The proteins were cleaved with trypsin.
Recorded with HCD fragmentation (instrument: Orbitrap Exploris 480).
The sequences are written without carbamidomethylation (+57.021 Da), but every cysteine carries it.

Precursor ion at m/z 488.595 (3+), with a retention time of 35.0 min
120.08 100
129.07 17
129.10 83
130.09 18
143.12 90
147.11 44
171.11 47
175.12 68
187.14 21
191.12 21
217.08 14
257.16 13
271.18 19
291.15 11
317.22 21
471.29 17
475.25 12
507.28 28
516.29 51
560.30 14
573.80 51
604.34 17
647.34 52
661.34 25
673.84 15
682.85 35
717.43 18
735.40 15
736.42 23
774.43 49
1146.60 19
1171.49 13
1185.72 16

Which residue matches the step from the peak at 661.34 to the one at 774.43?
The step is 113.09; leucine or isoleucine (L/I) has residue mass 113.08 and matches it.

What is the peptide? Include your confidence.
VAFDEKLTQDGLK
Chance of being right: 99%

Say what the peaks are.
{"F immonium": 120.08, "a2": 143.12, "y1-H2O": 129.10, "y11^2": 647.34, "y10^2": 573.80, "y9^2": 516.29, "y7": 774.43, "b2": 171.11, "y1": 147.11, "y12^2": 682.85, "y9-H2O^2": 507.28, "y6": 661.34, "y3": 317.22, "y10": 1146.60, "y1-NH3": 130.09, "int KLTQ": 471.29, "y5": 560.30}

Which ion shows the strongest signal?
mz=120.08; ion=F immonium; description=the immonium ion of phenylalanine

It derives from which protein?
Protein disulfide-isomerase 2 (pdi-2, Q17770), residues 210 to 222.

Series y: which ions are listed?
y1, y3, y5, y6, y7, y9, y10, y11 and y12.

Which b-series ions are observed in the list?
b2.